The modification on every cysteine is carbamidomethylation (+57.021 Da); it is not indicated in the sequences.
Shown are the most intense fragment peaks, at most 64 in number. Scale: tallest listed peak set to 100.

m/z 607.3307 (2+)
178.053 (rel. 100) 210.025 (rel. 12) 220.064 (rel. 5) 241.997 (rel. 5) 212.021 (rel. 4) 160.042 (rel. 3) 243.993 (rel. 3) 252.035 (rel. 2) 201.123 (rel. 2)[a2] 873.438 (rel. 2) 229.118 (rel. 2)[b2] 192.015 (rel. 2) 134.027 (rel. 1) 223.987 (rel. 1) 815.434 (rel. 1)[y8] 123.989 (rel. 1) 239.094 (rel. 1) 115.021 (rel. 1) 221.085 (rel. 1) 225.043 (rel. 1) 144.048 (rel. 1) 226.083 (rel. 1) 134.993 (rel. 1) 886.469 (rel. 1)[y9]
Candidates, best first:
#1 DIVASGTPLGQR	probable, 90%
Precursor mass error: +0.5 ppm
Matched intensity: 4%
Backbone bonds with an ion: 3 of 11
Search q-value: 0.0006
Measured neutral mass: 1212.647 Da

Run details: The peptides come from proteins digested with trypsin. What were the spectra measured on? Orbitrap Fusion. The peak lists were processed by MaxQuant, which moves fragments of known charge to their 1+ m/z.